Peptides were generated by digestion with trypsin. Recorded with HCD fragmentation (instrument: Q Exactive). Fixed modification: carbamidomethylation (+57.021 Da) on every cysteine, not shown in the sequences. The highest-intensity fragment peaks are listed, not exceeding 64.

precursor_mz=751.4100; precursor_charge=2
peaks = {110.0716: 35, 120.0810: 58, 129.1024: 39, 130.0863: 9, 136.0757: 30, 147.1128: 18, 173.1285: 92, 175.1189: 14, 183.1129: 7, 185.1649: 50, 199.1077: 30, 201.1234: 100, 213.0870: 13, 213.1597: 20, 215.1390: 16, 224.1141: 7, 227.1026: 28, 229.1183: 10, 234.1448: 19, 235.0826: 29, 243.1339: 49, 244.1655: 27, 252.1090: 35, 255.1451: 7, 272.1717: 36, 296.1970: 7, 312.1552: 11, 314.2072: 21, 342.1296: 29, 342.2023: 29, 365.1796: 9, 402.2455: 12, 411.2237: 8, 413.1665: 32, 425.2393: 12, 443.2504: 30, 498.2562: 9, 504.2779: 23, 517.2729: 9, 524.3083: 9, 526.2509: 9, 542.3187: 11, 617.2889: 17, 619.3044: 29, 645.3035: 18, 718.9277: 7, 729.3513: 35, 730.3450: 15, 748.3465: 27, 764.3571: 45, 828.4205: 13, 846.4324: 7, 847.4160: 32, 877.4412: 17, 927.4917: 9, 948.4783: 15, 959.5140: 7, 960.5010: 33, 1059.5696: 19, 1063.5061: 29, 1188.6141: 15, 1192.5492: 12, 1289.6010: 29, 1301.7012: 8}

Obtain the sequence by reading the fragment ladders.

Neutral precursor mass: 1500.805 Da, from m/z 751.4100 at charge 2+.

Series: y; read from: C-terminus; start: water plus a proton (19.018):
y1 147.1128: +128.0950 = K
y2 234.1448: +87.0320 = S
y(n) 504.2779: +270.1331 = a gap, perhaps N + R
y(n) 619.3044: +115.0265 = a gap consistent with D
y(n) 748.3465: +129.0421 = E
y(n) 847.4160: +99.0695 = V
y(n) 960.5010: +113.0850 = L/I
y(n) 1059.5696: +99.0686 = V
y(n) 1188.6141: +129.0445 = E
y(n) 1301.7012: +113.0871 = L/I
Subtract the last y ion from the whole peptide (MH+): 200.11 = a gap, perhaps L/I + S, or T + V

b ladder (N-terminus first), start = proton (1.007):
b2 201.1234: +200.1161 = a gap, perhaps L/I + S, or T + V
b3 314.2072: +113.0838 = L/I
b4 443.2504: +129.0432 = E
b5 542.3187: +99.0683 = V

These singly charged ions give only part of the sequence: {200.1161}LEVLVE{115.0265}{270.1331}SK. Mass does not tell L from I, so L stands for either.

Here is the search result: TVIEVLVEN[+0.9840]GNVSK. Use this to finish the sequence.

- TV: calculated 200.116, observed 200.1161
- N[+0.9840]: calculated 115.027, observed 115.0265
- GNV: calculated 270.133, observed 270.1331
The peptide's calculated mass is 1500.804 Da.

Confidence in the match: confident, 99%
Interpreted peaks: b2+ (201.1234) | a2+ (173.1285) | y1-H2O+ (129.1024) | y9+ (960.5010) | y8+ (847.4160) | b4+ (443.2504) | int. VIE (342.2023) | y6+ (619.3044) | y7+ (748.3465) | y5+ (504.2779) | b3+ (314.2072) | y10+ (1059.5696) | y2+ (234.1448) | y1+ (147.1128) | y11+ (1188.6141) | b4-H2O+ (425.2393) | b5+ (542.3187) | y1-NH3+ (130.0863) | b5-H2O+ (524.3083) | y12+ (1301.7012) | b2-H2O+ (183.1129) | b3-H2O+ (296.1970)